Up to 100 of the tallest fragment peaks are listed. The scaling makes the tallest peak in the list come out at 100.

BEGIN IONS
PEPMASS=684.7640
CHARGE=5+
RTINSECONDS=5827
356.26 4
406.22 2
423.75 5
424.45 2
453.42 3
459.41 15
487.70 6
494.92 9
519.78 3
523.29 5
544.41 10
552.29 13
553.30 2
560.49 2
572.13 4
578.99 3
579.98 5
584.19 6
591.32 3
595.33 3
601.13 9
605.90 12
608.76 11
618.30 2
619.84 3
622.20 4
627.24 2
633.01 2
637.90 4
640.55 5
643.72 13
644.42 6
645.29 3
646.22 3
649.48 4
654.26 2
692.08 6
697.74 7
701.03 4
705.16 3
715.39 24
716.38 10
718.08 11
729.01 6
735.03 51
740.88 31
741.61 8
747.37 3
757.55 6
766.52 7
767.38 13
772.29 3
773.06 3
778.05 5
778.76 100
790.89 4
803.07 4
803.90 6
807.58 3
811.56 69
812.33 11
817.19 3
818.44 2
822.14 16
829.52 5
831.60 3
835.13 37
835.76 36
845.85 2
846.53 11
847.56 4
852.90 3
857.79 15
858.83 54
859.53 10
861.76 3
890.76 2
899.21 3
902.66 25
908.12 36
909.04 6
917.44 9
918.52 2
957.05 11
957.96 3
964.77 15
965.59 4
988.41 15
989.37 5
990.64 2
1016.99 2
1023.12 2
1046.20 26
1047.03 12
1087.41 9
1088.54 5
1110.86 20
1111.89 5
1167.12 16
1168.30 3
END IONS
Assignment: VGAGAPVYMAAVLEYLTAEILELAGN(deam)AARDNKK [0.45]; VGAGAPVYMAAVLEYLTAEILELAGNAARDN(deam)KK [0.40]
Neutral mass: 3418.784 Da
Assigned peaks (best match): b5 356.26, y8++ or b10++ 459.41, b11++ 494.92, b12++ 544.41, b7 552.29, b7 isotope 553.30, y17+++ 605.90, y18+++ 643.72, b8 715.39, b8 isotope 716.38, y20+++ 740.88, y21+++ 778.76, y22+++ 811.56, y15++ 822.14, y23+++ 835.13, b9 846.53, b9 isotope 847.56, y16++ 857.79, y24+++ 858.83, y25+++ 902.66, y17++ 908.12, y8 or b10 917.44, y26+++ 957.05, y18++ 964.77, b11 988.41, b11 isotope 989.37, y19++ or y29+++ 1046.20, b12 1087.41, b12 isotope 1088.54, y20++ 1110.86, y21++ 1167.12

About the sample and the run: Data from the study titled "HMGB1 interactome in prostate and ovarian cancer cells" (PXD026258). The sample derives from Homo sapiens. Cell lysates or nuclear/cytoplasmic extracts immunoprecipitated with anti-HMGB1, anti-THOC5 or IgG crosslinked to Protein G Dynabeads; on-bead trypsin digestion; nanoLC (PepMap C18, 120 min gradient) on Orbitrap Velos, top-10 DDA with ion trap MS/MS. Sample conditions: material: cancer cells. The enzyme used for digestion was trypsin. Mass spectrometer: LTQ Orbitrap Velos. Fragmentation method: CID. Expect fragment mass errors of up to 0.5 m/z.